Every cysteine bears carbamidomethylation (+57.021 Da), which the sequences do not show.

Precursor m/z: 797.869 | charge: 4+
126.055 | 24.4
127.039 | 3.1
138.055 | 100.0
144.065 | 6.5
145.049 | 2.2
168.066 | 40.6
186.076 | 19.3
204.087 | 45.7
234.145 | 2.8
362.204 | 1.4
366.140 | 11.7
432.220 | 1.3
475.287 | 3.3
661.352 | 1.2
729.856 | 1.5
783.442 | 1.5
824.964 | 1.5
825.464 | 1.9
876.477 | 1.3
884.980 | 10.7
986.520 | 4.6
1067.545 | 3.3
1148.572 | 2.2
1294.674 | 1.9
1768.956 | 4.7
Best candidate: LHRLN(HexNAc4Hex5)ASIADLQSK, probability 90%
Cleavages seen: 4 of 13
Residues the ladder does not order: L1-I8, A9-D10, S13-K14
Explained peaks: 138.055 is HexNAc fragment oxonium; 144.065 is HexNAc fragment oxonium; 168.066 is HexNAc-2H2O oxonium; 186.076 is HexNAc-H2O oxonium; 204.087 is HexNAc oxonium; 234.145 is y2+; 362.204 is y3+; 366.140 is HexHexNAc oxonium; 475.287 is y4+; 661.352 is y6+; 783.442 is Y0++; 884.980 is Y1++; 986.520 is Y2++; 1067.545 is Y3++; 1148.572 is Y4++; 1768.956 is Y1+

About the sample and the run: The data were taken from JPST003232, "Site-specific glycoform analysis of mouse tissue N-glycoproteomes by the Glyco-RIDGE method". The sample was prepared from Mus musculus. Tissue proteins digested, glycopeptides enriched and desialylated (sialidase), optionally fractionated on ODS; analysed on monolithic column nanoLC with LTQ Orbitrap Velos, data-dependent HCD. Digest: trypsin. Analysis was carried out on LTQ Orbitrap Velos.